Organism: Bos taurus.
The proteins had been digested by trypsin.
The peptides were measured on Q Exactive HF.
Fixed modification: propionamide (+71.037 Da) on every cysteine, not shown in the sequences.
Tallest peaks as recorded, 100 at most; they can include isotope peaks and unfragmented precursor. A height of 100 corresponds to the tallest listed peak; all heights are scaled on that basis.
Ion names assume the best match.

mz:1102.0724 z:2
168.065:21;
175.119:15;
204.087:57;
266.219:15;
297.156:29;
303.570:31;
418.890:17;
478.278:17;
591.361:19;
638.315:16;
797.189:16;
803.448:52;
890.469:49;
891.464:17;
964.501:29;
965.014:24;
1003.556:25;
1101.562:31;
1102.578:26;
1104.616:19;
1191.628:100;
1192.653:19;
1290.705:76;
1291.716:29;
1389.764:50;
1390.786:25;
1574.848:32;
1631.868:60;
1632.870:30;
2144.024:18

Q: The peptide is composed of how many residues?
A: The peptide is 23 residues long.

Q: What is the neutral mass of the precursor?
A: Taking the proton mass 1.00728 off the m/z and then multiplying by 2 gives 2202.130 Da.

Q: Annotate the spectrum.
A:
mz,ion
175.119,y1+
297.156,int. PAQ
478.278,y4+
591.361,y5+
803.448,y7+
890.469,y8+
964.501,y20++
1003.556,y9+
1104.616,y10+
1191.628,y11+
1290.705,y12+
1291.716,y12+ M+1
1389.764,y13+
1574.848,y16+
1631.868,y17+
1632.870,y17+ M+1

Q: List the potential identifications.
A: TSSPAQGGGAVVSTLSPDLGFVR 99%

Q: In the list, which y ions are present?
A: y1, y4, y5, y7, y8, y9, y10, y11, y12, y13, y16, y17 and y20.

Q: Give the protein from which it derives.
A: Plasmolipin (PLLP, A6H7B0), residues 12 to 34.

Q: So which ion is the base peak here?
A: m/z 1191.628 is labelled y11+, which refers to the last 11 residues (STLSPDLGFVR), charge 1+.